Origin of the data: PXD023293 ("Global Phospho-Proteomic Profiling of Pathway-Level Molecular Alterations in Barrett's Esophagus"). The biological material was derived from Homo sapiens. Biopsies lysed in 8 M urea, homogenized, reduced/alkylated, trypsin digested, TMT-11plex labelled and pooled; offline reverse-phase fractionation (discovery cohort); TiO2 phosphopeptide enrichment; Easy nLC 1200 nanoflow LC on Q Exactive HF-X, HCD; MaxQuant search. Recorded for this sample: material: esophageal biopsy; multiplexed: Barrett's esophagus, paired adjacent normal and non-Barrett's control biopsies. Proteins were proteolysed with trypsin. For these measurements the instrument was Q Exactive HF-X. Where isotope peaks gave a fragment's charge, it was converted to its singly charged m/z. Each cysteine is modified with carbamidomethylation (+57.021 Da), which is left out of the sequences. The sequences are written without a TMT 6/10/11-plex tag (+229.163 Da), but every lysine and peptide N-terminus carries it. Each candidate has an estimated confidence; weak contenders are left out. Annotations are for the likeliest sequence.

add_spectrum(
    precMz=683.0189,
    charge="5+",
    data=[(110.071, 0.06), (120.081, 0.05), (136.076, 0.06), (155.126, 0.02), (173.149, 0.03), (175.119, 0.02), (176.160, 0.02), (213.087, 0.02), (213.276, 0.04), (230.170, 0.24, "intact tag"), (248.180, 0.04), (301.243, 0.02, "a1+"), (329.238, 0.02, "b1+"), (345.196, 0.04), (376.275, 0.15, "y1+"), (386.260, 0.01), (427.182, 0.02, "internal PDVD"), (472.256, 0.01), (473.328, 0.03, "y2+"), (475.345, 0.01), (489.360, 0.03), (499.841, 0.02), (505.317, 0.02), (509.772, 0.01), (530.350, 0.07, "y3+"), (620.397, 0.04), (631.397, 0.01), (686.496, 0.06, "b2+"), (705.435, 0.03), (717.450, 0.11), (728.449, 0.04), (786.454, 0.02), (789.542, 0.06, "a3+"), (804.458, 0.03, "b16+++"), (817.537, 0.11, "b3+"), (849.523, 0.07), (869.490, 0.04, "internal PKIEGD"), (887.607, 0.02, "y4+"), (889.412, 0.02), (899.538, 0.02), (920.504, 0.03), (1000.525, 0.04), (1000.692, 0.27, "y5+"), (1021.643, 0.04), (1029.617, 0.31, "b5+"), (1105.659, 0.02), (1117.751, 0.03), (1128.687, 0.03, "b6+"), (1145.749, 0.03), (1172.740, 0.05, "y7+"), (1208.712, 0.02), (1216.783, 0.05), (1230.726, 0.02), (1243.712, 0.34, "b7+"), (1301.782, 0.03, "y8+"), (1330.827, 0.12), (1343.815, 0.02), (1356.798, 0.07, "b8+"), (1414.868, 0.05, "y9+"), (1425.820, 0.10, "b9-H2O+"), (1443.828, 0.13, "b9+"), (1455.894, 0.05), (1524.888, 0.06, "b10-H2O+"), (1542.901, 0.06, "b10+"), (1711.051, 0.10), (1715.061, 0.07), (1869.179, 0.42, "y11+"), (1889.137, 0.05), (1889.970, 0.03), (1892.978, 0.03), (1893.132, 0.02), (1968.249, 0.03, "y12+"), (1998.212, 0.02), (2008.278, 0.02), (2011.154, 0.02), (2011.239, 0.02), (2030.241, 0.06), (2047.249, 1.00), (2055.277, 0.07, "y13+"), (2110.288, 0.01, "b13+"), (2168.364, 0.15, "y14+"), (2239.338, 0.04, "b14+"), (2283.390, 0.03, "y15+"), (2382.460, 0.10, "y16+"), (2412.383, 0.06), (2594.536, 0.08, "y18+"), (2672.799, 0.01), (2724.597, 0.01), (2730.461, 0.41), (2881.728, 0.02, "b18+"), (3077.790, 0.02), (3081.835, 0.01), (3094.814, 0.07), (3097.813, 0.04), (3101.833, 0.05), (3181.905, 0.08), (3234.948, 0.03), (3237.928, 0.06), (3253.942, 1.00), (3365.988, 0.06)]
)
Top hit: VKMPDVDISVPKIEGDLKGPK, almost certain
PTMs: only the fixed ones | Share of listed intensity explained: 41% | Bonds covered: 17 of 20 | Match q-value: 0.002 | Protein match: Neuroblast differentiation-associated protein AHNAK (AHNAK, Q09666) | Species: Homo sapiens | Precursor neutral mass: 3410.058 Da | Order not fixed by the main ion series: P4-D5, P11-K12, G15-D16